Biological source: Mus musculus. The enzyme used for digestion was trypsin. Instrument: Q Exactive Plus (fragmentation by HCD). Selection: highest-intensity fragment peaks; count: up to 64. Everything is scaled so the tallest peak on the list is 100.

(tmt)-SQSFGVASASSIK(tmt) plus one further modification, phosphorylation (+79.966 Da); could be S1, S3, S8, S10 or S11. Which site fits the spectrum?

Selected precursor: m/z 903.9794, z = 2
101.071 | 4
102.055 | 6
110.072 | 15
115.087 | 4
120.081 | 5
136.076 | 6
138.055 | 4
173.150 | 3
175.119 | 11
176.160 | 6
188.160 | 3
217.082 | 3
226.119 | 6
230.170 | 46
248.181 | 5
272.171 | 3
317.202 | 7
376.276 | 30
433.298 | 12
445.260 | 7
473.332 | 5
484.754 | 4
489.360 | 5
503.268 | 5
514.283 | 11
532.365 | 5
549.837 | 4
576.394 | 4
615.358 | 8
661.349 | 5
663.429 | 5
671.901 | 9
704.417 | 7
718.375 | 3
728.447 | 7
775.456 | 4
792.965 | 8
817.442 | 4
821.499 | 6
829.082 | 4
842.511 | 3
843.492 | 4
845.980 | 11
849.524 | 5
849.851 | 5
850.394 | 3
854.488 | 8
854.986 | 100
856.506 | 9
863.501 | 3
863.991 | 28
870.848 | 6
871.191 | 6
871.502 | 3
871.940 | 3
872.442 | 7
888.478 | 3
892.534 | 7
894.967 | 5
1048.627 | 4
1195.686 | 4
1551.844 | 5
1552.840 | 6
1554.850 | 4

The site of modification is S3; the peptide is (tmt)-SQS(ph)FGVASASSIK(tmt). ion(s): b1 at 317.202 and b2 at 445.260 | fits: S3 | does not fit: S1. ion(s): y6 at 821.499, y7 at 892.534 and y10 at 1195.686 | fits: S3 | does not fit: S8. Modification at S3 explains y4 at 663.429, y6 at 821.499 and y7 at 892.534; modification at S10 does not.

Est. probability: 90%
Fragment ions: 101.071 [imm(Q)], 120.081 [imm(F)], 230.170 [whole tag], 317.202 [b1], 376.276 [y1], 445.260 [b2], 489.360 [y2], 514.283 [b3-H3PO4], 576.394 [y3], 661.349 [b4-H3PO4], 663.429 [y4], 718.375 [b5-H3PO4], 817.442 [b6-H3PO4], 821.499 [y6], 854.986 [precursor-H3PO4++], 888.478 [b7-H3PO4], 892.534 [y7], 894.967 [precursor-H2O++], 1048.627 [y9], 1195.686 [y10]